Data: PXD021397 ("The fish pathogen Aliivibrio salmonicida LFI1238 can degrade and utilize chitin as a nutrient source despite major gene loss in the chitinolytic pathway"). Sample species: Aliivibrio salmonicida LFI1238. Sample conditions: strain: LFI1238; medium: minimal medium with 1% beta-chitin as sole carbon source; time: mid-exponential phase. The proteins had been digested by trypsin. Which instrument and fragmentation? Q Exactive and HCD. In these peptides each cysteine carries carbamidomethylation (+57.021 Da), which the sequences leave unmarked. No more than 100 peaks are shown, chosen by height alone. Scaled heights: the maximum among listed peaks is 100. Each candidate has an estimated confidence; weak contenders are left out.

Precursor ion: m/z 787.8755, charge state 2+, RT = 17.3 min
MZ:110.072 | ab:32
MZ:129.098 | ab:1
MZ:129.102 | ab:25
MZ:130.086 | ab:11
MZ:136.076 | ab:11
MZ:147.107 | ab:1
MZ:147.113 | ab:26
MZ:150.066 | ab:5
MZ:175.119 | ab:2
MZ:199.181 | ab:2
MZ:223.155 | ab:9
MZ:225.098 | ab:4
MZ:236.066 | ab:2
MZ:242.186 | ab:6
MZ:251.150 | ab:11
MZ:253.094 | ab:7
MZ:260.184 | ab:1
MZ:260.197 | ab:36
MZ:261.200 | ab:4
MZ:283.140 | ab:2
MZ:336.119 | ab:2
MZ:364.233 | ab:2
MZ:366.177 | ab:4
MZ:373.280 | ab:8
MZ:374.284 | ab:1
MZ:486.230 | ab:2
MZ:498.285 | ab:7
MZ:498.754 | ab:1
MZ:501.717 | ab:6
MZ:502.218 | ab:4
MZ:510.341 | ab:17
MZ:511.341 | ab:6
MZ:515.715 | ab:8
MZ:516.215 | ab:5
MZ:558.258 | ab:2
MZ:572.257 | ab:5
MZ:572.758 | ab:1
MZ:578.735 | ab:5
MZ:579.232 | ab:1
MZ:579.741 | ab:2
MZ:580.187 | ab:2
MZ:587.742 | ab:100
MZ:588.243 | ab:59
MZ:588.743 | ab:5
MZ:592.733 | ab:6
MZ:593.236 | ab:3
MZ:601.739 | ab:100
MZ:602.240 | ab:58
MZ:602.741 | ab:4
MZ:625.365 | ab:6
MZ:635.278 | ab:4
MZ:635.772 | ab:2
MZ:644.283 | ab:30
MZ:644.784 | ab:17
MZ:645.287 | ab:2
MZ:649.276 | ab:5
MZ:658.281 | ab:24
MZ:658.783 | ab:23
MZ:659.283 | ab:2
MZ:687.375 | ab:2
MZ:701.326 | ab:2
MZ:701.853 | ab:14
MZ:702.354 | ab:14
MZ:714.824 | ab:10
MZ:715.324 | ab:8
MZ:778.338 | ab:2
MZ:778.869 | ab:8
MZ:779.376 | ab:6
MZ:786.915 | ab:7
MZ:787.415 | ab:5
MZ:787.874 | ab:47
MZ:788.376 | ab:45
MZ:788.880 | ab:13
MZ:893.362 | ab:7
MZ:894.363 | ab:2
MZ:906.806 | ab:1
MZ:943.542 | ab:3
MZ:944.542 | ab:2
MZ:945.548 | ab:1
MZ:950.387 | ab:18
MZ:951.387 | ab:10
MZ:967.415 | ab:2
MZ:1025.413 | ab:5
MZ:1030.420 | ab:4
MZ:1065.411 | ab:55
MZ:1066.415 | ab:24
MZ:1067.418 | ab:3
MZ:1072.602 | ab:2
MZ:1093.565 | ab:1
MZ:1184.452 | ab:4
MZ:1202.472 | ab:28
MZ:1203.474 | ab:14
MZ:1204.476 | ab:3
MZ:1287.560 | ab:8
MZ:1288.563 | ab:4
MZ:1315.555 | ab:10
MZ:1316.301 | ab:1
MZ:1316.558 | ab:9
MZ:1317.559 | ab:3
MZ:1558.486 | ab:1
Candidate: GDYEDRVDDHIIK [near certain]
Modifications: none | Precursor error: -0.5 ppm | Protein's organism: Aliivibrio salmonicida | Stretches of unproven order: G1-D2, E4-D5, R6-D8
Fragment annotation: 110.07 [immonium H] | 129.10 [y1-H2O] | 130.09 [y1-NH3] | 136.08 [immonium Y] | 147.11 [y1] | 223.16 [int(HI-CO)] | 225.10 [int(DH-CO)] | 242.19 [y2-H2O] | 251.15 [int(HI)] | 253.09 [int(DH)] | 260.20 [y2] | 261.20 [y2+i] | 336.12 [b3] | 364.23 [int(HII)] | 366.18 [int(DHI)] | 373.28 [y3] | 374.28 [y3+i] | 486.23 [int(DRVD)] | 498.29 [y8(2+)] | 510.34 [y4] | 511.34 [y4+i] | 580.19 [b5] | 592.73 [b10-H2O(2+)] | 593.24 [b10-H2O(2+)+i] | 601.74 [b10(2+)] | 602.24 [b10(2+)+i] | 602.74 [b10(2+)+2i] | 625.37 [y5] | 649.28 [b11-H2O(2+)] | 658.28 [b11(2+)] | 658.78 [b11(2+)+i] | 659.28 [b11(2+)+2i] | 701.85 [y11(2+)] | 702.35 [y11(2+)+i] | 714.82 [b12(2+)] | 715.32 [b12(2+)+i] | 778.87 [p-H2O(2+)] | 779.38 [p-H2O(2+)+i] | 787.87 [p(2+)] | 788.38 [p(2+)+i] | 788.88 [p(2+)+2i] | 950.39 [b8] | 951.39 [b8+i] | 1065.41 [b9] | 1066.42 [b9+i] | 1067.42 [b9+2i] | 1093.57 [y9-NH3] | 1184.45 [b10-H2O] | 1202.47 [b10] | 1203.47 [b10+i] | 1204.48 [b10+2i] | 1287.56 [a11] | 1288.56 [a11+i] | 1315.56 [b11] | 1316.56 [b11+i] | 1317.56 [b11+2i]